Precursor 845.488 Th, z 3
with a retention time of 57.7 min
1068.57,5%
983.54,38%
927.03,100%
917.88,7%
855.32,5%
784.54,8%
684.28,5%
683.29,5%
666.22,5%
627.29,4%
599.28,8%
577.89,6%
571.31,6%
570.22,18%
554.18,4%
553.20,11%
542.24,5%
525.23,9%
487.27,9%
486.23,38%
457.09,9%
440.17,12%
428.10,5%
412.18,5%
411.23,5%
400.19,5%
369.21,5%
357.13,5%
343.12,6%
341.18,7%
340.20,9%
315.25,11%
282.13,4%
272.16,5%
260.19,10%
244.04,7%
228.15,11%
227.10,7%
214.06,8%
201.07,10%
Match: unknown

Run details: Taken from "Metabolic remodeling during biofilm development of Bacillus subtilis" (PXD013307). Origin (species): Bacillus subtilis subsp. subtilis NCIB 3610 = ATCC 6051 = DSM 10. Recorded for this sample: strain: NCIB 3610; material: pellicle biofilm cells; time: 28 h. For digestion, trypsin was used. Fragmentation was carried out by HCD. Expect fragment mass errors of up to 0.5 m/z.